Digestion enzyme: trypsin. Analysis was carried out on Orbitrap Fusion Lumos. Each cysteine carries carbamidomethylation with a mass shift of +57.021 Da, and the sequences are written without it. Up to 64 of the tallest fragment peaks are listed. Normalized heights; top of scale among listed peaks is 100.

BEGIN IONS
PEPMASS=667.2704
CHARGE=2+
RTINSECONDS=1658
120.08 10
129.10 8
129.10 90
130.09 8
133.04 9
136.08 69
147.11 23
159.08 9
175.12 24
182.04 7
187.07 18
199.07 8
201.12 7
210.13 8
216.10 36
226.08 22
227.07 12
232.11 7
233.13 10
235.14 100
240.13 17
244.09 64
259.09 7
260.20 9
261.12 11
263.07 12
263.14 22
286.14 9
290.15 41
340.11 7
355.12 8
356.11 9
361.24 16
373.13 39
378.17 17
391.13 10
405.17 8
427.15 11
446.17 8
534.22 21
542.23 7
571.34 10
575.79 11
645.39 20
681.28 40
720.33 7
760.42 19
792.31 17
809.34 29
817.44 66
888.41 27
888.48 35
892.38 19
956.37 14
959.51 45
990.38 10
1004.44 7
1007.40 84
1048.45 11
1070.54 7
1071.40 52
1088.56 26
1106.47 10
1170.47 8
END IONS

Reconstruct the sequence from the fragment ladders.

In neutral form, the 2+ precursor at m/z 667.2704 has a mass of 1332.526 Da.

y series from the C-terminal end, starting value H2O + H+ (19.018):
y1 175.12: +156.10 = R
y2 290.15: +115.03 = D
y3 405.17: +115.02 = D
y4 534.22: +129.05 = E
y5 681.28: +147.06 = F
y6 809.34: +128.06 = Q
y7 956.37: +147.03 = M(+15.99)
y8 1071.40: +115.03 = D
y9 1170.47: +99.07 = V
The gap from the last y ion to the whole peptide (MH+) is 163.06, which corresponds to Y

The b series is read from the N-terminus and starts from a proton (1.007):
b2 263.14: +262.13 = a gap consistent with V + Y
b3 378.17: +115.03 = D

The spectrum is assigned to YVDM(ox)QFEDDR, calculated mass 1332.529 Da.

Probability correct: 0.99
Fragment annotation: y1 +R = 175.12; y2 +D = 290.15; y3 +D = 405.17; y4 +E = 534.22; y5 +F = 681.28; y6 +Q = 809.34; y7 +M(ox) = 956.37; y8 +D = 1071.40; y9 +V = 1170.47; b2 +YV = 263.14; b3 +D = 378.17; y6-NH3 = 792.31; y7-CH4SO = 892.38; y8-CH4SO = 1007.40; y9-CH4SO = 1106.47; a2 = 235.14; internal-DM(ox)Q = 391.13; immonium F = 120.08; immonium Y = 136.08